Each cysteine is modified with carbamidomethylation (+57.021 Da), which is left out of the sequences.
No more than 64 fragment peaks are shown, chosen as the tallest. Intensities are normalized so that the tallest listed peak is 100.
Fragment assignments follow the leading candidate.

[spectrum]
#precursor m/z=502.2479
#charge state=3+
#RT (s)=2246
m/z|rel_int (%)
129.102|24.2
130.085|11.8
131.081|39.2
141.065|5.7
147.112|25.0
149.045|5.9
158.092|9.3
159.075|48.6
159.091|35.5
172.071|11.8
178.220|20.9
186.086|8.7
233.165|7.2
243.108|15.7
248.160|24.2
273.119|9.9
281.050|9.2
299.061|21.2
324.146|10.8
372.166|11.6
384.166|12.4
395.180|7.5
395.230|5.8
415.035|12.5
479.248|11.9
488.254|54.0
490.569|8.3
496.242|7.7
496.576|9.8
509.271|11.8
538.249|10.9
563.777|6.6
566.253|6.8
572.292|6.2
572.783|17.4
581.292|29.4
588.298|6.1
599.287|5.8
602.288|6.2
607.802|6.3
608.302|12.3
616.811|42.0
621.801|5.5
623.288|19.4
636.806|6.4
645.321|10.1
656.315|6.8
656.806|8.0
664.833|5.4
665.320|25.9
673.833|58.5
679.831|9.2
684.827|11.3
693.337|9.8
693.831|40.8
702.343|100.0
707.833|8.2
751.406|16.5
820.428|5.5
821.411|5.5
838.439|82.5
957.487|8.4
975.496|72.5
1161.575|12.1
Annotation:
* 129.102 = y1-H2O
* 130.085 = y1-NH3
* 131.081 = a2
* 141.065 = b2-H2O
* 147.112 = y1
* 158.092 = int NA-CO
* 159.075 = b2
* 159.091 = imm(W)
* 172.071 = int GN
* 186.086 = int NA
* 243.108 = int GNA
* 248.160 = y2
* 273.119 = b3
* 324.146 = int WH
* 372.166 = int NAW
* 395.180 = int AWH
* 395.230 = y3
* 479.248 = y7-H2O++
* 488.254 = y7++
* 496.242 = precursor-H2O+++
* 496.576 = precursor-NH3+++
* 509.271 = y4
* 572.292 = y8-H2O++
* 572.783 = y8-NH3++
* 581.292 = y8++
* 607.802 = y9-H2O++
* 608.302 = y9-NH3++
* 616.811 = y9++
* 664.833 = y10-H2O++
* 665.320 = y10-NH3++
* 673.833 = y10++
* 693.337 = y11-H2O++
* 693.831 = y11-NH3++
* 702.343 = y11++
* 751.406 = y5
* 820.428 = y6-H2O
* 821.411 = y6-NH3
* 838.439 = y6
* 957.487 = y7-H2O
* 975.496 = y7
* 1161.575 = y8
Leading candidate: TGNAWHSK(+114.04)NFTK
Probability: 99%
Could also be: -
Modifications: a diglycine remnant of ubiquitin on K8 | Chemical formula: C66H97N21O20 | Theoretical neutral mass: 1503.7219 Da | Precursor error: -0.0 ppm | Backbone bonds with an ion: 11 of 11 | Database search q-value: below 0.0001 | Protein match: Poly [ADP-ribose] polymerase 1 (PARP1, P09874) | Location: 622-633 | Species: Homo sapiens | Observed mass: 1503.722 Da

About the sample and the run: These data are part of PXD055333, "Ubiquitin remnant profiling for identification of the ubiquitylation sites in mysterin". The sample comes from Homo sapiens. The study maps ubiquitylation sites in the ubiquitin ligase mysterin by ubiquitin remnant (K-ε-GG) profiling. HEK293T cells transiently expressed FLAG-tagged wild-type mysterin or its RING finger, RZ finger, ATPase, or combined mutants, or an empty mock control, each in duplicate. The sample: strain: HEK293T; material: cells; genotype: mysterin RZ finger mutant (H4509A) overexpression; extract: K-ε-GG ubiquitin remnant peptide enrichment. Proteins were subjected to digestion with trypsin. Spectra from Orbitrap Fusion Lumos, fragmentation method HCD.